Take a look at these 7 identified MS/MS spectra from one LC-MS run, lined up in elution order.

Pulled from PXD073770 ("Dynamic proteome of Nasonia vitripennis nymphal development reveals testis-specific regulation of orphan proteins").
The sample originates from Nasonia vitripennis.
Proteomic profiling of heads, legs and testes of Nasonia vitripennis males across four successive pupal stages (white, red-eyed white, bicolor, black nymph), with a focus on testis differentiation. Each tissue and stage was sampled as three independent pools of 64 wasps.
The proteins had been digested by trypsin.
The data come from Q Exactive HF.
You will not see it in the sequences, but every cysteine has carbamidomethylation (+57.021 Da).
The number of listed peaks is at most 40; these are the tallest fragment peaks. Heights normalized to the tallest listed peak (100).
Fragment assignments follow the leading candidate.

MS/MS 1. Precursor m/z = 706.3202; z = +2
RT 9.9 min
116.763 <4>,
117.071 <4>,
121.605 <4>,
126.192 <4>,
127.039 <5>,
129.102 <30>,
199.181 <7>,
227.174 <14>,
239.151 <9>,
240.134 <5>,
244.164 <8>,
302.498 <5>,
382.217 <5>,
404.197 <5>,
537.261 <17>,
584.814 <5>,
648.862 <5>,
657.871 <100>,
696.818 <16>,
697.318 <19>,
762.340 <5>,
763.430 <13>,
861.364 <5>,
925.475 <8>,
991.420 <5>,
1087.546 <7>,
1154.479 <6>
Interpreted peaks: 244.164 -> y2, 404.197 -> y3, 762.340 -> y6, 991.420 -> y8, 1154.479 -> y9, 129.102 -> y1-H2O, 239.151 -> b2-H2O, 240.134 -> b2-NH3, 861.364 -> b7-H2O, 696.818 -> p-H2O 2+, 697.318 -> p-NH3 2+
What it could be:
1. QKYNDTEQCPK as its M+1 isotope (confidence 99%)
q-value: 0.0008
Neutral mass: 1410.626 Da (M+1 peak)
Order taken from the database: Q1-K2, N4-D5, T6-Q8, P10-K11

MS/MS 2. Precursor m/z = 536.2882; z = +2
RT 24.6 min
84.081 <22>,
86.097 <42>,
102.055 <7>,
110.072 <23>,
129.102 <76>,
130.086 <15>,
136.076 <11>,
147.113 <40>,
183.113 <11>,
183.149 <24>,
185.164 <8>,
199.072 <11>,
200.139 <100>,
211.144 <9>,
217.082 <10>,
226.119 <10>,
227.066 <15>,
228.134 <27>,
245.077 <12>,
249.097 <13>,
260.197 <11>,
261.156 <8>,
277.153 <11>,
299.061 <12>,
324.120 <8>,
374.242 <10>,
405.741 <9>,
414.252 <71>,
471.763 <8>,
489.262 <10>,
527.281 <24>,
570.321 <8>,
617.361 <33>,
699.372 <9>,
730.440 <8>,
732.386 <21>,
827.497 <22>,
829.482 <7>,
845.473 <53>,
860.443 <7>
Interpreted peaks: 147.113 -> y1, 261.156 -> y2, 374.242 -> y3, 489.262 -> y4, 617.361 -> y5, 730.440 -> y6, 827.497 -> y7, 414.252 -> y7 2+, 471.763 -> y8 2+, 245.077 -> b2, 129.102 -> y1-H2O, 130.086 -> y1-NH3, 405.741 -> y7-NH3 2+, 227.066 -> b2-H2O, 324.120 -> b3-H2O, 102.055 -> a1, 217.082 -> a2, 527.281 -> p-H2O 2+, 183.149 -> PI-CO internal, 200.139 -> IN-CO internal, 211.144 -> PI internal, 228.134 -> IN internal, 84.081 -> immonium K-NH3, 86.097 -> immonium L/I
What it could be:
1. EDPIKDINK (confidence 99%)
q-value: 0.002
Source protein: Putative odorant binding protein 9 (OBP09, G8B1L4)
Neutral mass: 1070.562 Da
Order taken from the database: none

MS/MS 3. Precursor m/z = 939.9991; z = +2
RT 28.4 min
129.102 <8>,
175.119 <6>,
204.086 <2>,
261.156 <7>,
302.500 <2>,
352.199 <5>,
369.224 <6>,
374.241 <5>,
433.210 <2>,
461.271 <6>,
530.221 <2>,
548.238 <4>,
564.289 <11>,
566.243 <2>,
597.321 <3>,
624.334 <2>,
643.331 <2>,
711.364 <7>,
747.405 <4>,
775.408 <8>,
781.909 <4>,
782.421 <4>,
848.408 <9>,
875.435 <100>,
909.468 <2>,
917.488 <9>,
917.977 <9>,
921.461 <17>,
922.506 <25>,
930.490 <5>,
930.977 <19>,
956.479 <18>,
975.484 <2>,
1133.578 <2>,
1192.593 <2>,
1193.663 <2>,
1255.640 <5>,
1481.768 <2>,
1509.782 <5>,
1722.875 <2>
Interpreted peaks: 175.119 -> y1, 369.224 -> y3, 922.506 -> y9, 597.321 -> y11 2+, 775.408 -> y14 2+, 956.479 -> b8, 352.199 -> y3-NH3, 930.490 -> p-H2O 2+, 930.977 -> p-NH3 2+
What it could be:
1. AKENLERDGPNALTPPR as its M+1 isotope (confidence 90%)
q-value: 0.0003
Neutral mass: 1877.984 Da (M+1 peak)
Order taken from the database: A1-E3, N4-E6, R7-D8, G9-T14

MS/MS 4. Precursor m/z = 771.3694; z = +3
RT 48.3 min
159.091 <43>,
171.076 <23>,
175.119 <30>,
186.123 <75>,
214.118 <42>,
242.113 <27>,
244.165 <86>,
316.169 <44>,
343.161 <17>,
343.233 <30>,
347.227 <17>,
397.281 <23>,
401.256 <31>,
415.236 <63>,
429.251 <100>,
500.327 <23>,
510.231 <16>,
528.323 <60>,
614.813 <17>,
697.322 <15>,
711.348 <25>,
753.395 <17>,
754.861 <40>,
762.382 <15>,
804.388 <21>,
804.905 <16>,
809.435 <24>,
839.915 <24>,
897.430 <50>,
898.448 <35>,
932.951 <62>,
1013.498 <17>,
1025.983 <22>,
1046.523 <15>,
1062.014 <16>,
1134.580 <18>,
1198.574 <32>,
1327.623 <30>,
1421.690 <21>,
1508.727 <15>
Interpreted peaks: 175.119 -> y1, 1421.690 -> y11, 711.348 -> y11 2+, 1508.727 -> y12, 754.861 -> y12 2+, 804.388 -> y13 2+, 839.915 -> y14 2+, 897.430 -> y15 2+, 932.951 -> y16 2+, 1025.983 -> y17 2+, 415.236 -> y3-NH3, 171.076 -> b2-H2O, 242.113 -> b3-H2O, 159.091 -> immonium W
What it could be:
1. STAWADAVSPTFEKEEEEKR as its M+2 isotope (confidence 90%)
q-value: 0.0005
Neutral mass: 2311.086 Da (M+2 peak)
Order taken from the database: S1-A3, P10-K19

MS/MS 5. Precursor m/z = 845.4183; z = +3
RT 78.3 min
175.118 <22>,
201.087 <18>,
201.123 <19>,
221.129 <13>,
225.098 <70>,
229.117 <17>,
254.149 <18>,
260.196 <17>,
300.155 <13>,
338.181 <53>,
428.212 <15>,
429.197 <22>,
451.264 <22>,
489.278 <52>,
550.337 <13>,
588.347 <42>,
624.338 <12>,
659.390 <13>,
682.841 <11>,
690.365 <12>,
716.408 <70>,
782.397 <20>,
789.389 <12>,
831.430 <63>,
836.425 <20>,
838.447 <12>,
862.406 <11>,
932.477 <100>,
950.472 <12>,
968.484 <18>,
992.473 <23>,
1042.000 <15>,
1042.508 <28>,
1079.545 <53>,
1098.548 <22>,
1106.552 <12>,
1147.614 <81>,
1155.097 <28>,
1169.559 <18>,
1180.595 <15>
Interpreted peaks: 175.118 -> y1, 489.278 -> y4, 588.347 -> y5, 659.390 -> y6, 716.408 -> y7, 831.430 -> y8, 932.477 -> y9, 1079.545 -> y10, 1180.595 -> y11, 682.841 -> y13 2+, 254.149 -> b3, 428.212 -> b5, 624.338 -> b7, 782.397 -> b9, 968.484 -> b10, 1169.559 -> b13, 950.472 -> b10-H2O
What it could be:
1. GPVSSPVSAWSGGPSTFTDGAVSNIR as its M+1 isotope (confidence 99%)
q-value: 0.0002
Source protein: Dihydrolipoamide acetyltransferase component of pyruvate dehydrogenase complex (A0A7M7IP70)
Neutral mass: 2533.233 Da (M+1 peak)
Order taken from the database: G1-V3, P6-V7, S8-A9, S11-G13, P14-S15, S23-I25

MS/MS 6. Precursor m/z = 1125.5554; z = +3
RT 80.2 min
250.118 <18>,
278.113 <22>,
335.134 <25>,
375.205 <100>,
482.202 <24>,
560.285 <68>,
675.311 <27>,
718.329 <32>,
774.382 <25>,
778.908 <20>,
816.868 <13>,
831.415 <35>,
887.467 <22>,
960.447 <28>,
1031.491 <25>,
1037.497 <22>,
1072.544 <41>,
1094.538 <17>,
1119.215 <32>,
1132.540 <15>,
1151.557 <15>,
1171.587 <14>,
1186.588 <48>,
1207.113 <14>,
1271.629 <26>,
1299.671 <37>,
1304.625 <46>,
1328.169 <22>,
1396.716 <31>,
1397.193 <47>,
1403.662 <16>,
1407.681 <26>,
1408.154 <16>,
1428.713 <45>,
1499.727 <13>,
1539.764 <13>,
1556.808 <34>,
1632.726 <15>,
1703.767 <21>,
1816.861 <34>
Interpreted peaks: 375.205 -> y3, 560.285 -> y5, 675.311 -> y6, 774.382 -> y7, 887.467 -> y8, 1072.544 -> y10, 1186.588 -> y11, 1299.671 -> y12, 1428.713 -> y13, 1556.808 -> y14, 778.908 -> y14 2+, 1171.587 -> y22 2+, 1207.113 -> y23 2+, 1271.629 -> y24 2+, 1328.169 -> y25 2+, 278.113 -> b2, 335.134 -> b3, 482.202 -> b4, 718.329 -> b6, 831.415 -> b7, 960.447 -> b8, 1031.491 -> b9, 1132.540 -> b10, 1403.662 -> b13, 1632.726 -> b15, 816.868 -> b15 2+, 1703.767 -> b16, 1816.861 -> b17, 1037.497 -> b19 2+, 1499.727 -> b28 2+, 250.118 -> a2, 1119.215 -> p-NH3 3+
What it could be:
1. NYGFVHLEATGDVNDAIKELNGQIVDGQPMK as its M+2 isotope (confidence 99%)
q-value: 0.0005
Neutral mass: 3373.644 Da (M+2 peak)
Order taken from the database: N1-Y2, V5-H6, G11-V13, N14-D15, G22-Q23, G27-Q28, P29-K31

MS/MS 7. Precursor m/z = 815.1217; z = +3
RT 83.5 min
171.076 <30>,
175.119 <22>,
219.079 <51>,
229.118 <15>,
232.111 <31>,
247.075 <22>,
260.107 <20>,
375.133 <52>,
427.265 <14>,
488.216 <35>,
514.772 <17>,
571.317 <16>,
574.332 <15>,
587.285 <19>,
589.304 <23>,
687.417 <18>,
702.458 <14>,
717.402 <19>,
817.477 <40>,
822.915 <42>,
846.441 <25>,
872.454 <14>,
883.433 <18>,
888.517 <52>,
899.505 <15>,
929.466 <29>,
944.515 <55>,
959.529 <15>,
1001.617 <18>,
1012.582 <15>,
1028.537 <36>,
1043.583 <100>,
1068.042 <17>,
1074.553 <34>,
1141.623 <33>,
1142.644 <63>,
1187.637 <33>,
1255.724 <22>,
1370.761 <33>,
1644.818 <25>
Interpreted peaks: 175.119 -> y1, 589.304 -> y6, 717.402 -> y7, 846.441 -> y8, 959.529 -> y9, 1074.553 -> y10, 1187.637 -> y11, 929.466 -> b8, 1028.537 -> b9, 514.772 -> b9 2+, 1141.623 -> b10, 571.317 -> b10 2+
What it could be:
1. SRLQSEVEVLIIDLEKANGTAR as its M+2 isotope (confidence 90%)
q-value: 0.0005
Source protein: Paramyosin (100114679, A0A7M7H8N9)
Neutral mass: 2442.343 Da (M+2 peak)
Order taken from the database: S1-E8, A17-A21